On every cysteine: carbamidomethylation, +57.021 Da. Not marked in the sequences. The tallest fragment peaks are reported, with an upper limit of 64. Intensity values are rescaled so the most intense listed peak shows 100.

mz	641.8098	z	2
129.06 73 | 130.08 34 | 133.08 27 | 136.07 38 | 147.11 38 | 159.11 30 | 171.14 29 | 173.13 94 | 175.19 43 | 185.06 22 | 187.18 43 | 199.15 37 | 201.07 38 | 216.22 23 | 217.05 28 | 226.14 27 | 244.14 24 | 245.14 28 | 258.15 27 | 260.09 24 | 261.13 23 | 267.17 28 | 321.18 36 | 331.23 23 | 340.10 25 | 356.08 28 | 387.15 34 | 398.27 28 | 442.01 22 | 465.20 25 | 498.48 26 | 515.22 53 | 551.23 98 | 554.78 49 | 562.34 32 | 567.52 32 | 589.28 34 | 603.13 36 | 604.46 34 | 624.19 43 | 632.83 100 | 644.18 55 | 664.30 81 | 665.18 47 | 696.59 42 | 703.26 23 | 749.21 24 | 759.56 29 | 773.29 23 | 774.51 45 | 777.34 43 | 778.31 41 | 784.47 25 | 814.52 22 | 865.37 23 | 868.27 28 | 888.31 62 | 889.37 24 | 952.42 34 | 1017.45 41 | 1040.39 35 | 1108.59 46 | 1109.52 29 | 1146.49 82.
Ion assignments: 147.11 -> y1 +K | 260.09 -> y2 +L | 865.37 -> y8 | 171.14 -> b2 +LG | 129.06 -> y1-H2O | 331.23 -> y3 or b3 | 952.42 -> y9 or b9 | 632.83 -> p-H2O++
Rank 1: LGCSCSSSLALK
Estimated confidence: very likely
Competing matches: none
Precursor mass error: -0.5 ppm
Intensity explained: 14%
Bonds covered: 4 of 11
Measured neutral mass: 1281.605 Da
Residues whose order the peaks leave open: L1-G2, C3-S4, C5-A10

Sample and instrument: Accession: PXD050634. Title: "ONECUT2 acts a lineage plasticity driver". Source organism: Homo sapiens. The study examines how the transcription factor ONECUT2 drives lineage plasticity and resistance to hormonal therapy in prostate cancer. Digestion protease: trypsin. The data come from Orbitrap Fusion Lumos. Low-resolution MS/MS; allow 0.5 m/z on fragment masses.